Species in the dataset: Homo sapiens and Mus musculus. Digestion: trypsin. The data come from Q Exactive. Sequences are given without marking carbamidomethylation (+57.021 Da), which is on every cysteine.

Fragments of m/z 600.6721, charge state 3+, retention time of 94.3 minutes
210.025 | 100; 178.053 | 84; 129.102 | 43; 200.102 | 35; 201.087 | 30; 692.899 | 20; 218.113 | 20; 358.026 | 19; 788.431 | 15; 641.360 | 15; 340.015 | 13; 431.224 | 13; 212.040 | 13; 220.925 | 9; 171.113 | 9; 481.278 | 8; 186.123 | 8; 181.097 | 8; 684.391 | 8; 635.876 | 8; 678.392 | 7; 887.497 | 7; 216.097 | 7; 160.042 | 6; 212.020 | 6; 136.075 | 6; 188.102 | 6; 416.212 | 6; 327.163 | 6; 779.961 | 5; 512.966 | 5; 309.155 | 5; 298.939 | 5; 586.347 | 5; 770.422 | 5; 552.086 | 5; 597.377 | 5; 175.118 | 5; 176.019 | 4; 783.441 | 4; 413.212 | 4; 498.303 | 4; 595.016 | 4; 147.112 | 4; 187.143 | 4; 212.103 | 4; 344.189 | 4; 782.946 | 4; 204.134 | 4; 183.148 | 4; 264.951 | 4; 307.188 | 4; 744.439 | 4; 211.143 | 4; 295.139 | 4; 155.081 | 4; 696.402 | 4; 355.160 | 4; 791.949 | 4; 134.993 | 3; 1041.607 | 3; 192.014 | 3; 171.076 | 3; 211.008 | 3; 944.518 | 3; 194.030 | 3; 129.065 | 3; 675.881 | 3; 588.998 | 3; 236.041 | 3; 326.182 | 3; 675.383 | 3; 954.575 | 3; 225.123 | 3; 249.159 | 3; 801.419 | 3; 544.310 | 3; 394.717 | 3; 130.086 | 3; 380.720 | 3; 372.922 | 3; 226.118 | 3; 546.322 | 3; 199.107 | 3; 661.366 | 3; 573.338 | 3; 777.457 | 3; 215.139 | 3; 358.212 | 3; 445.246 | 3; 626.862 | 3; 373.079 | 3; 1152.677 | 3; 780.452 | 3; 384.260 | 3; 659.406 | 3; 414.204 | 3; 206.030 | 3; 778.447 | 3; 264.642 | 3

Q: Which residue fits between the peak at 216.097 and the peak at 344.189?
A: The step is 128.092; lysine (K) has residue mass 128.095 and matches it.

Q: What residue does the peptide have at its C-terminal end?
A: A = alanine.

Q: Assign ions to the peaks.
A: 218.113 = y2 +QA; 416.212 = y4 +PT; 216.097 = b2 +NT; 344.189 = b3 +K; 431.224 = b4 +S; 264.642 = b5^2+ +P; 641.360 = b6 +L; 788.431 = b7 +F; 394.717 = b7^2+; 887.497 = b8 +V; 944.518 = b9 +G; 586.347 = b11^2+ +KV; 635.876 = b12^2+ +V; 692.899 = b13^2+ +N; 791.949 = b15^2+ +PT; 200.102 = y2-H2O; 201.087 = y2-NH3; 326.182 = b3-H2O; 327.163 = b3-NH3; 413.212 = b4-H2O; 770.422 = b7-H2O; 684.391 = b13-NH3^2+; 782.946 = b15-H2O^2+; 783.441 = b15-NH3^2+; 188.102 = a2; 358.212 = int. PLF; 384.260 = int. VGKV; 445.246 = int. SPLF

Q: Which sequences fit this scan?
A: NTKSPLFVGKVVNPTQA - 99%

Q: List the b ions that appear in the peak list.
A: b2, b3, b4, b5, b6, b7, b8, b9, b11, b12, b13 and b15.

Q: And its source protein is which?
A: Alpha-1-antiproteinase (SERPINA1, P34955, Bos taurus), residues 400 to 416.

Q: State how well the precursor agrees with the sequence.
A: Taking 600.6720 as the calculated m/z, the error equals +0.2 ppm.

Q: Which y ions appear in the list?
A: y2 and y4.